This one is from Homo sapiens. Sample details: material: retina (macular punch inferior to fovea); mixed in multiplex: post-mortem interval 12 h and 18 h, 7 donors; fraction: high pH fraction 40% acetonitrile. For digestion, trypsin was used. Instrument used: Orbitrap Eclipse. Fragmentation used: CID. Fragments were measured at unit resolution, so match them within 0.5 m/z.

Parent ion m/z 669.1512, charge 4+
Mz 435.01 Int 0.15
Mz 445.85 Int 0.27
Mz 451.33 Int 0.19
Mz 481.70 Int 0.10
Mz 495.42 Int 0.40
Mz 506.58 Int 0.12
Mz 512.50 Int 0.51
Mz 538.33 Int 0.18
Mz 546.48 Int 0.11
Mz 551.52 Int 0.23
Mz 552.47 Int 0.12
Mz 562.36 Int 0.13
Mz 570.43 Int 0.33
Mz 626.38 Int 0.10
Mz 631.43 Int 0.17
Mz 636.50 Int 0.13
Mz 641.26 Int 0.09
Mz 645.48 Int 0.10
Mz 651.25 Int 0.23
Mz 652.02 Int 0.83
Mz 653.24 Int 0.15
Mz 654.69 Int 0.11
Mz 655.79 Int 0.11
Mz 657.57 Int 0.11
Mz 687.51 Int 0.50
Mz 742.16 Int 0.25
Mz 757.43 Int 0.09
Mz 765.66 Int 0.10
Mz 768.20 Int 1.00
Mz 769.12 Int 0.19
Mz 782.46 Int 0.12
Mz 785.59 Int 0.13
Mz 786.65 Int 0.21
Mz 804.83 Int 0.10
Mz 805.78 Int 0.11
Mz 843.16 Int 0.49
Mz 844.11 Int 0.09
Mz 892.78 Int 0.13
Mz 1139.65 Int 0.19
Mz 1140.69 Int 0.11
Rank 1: [TMTpro]-VFPNQVLK[TMTpro]PFLEDSK[TMTpro]
ID confidence: 0.99
Could also be: none
PTMs: a TMTpro tag on the N-terminus, a TMTpro tag on K8 and a TMTpro tag on K15
Precursor mass error: +1.3 ppm
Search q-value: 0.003
From protein: Large ribosomal subunit protein uL10m (MRPL10, Q7Z7H8)
Protein positions: 125-139
Precursor neutral mass: 2672.576 Da
Order not fixed by the main ion series: V1-Q5, P9-L11, E12-D13
Assignments: 451.33 [y1], 495.42 [b6^2], 538.33 [y2], 570.43 [y7^2], 768.20 [b8^2], 782.46 [y4], 786.65 [y8^2], 843.16 [y9^2], 892.78 [y10^2], 1139.65 [y7], 1140.69 [y7+i]